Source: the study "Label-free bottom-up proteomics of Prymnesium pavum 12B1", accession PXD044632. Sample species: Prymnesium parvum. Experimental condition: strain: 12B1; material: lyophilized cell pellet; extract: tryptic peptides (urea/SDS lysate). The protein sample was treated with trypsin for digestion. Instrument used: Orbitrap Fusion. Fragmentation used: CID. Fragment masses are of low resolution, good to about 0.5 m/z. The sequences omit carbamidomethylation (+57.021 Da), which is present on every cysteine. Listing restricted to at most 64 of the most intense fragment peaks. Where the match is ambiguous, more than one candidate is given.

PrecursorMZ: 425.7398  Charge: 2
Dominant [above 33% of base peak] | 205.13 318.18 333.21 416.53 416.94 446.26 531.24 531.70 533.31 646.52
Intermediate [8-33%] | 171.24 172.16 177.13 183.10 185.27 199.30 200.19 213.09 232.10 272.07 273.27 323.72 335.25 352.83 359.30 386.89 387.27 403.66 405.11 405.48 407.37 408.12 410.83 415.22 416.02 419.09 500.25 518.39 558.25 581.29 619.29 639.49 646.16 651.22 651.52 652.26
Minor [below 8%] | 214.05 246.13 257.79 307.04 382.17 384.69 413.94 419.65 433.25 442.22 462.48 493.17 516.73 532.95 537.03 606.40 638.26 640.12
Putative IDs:
  GFLSLTGR (confidence 99%)
Modified residues: none | Error: -6.8 ppm | Explained intensity: 44% | Observed mass: 849.465 Da
What each peak is: a2 = 177.13, b2 = 205.13, y2 = 232.10, b3 = 318.18, y6^2+ = 323.72, y3 = 333.21, b4-H2O = 387.27, prec-H2O^2+ = 416.53, y4 = 446.26, b5-H2O = 500.25, b5 = 518.39, y5 = 533.31, b6 = 619.29, y6 = 646.52